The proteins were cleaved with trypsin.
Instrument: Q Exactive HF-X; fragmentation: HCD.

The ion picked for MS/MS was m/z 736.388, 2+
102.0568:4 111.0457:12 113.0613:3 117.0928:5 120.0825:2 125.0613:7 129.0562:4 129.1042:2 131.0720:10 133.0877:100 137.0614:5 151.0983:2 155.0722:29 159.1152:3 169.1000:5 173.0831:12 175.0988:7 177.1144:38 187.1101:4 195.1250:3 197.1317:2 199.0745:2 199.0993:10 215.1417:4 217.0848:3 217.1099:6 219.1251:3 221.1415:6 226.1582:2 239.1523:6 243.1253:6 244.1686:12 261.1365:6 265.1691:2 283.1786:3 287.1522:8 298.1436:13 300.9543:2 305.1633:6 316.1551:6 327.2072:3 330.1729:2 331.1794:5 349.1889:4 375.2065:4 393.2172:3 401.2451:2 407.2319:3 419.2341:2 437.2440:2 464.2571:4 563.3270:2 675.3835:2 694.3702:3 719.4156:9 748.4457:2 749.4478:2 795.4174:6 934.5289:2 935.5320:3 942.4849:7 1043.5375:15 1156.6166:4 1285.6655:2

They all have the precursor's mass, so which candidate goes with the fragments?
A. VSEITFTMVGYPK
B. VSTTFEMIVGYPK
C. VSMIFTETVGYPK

A - VSEITFTMVGYPK. Tally of matched b and y ions: 12 for A, 6 for B and 6 for C.

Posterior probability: 0.99
Fragment annotation: y9 = 1043.5375, b3-H2O = 298.1436, y2 = 244.1686, y8 = 942.4849, b3 = 316.1551, y7 = 795.4174, b2-H2O = 169.1000, y4 = 464.2571, y10 = 1156.6166, b2 = 187.1101, imm(E) = 102.0568, y6 = 694.3702, a2 = 159.1152, y3 = 407.2319, y5 = 563.3270, imm(F) = 120.0825, y11 = 1285.6655, y1-H2O = 129.1042, int. SEI = 330.1729, y2-H2O = 226.1582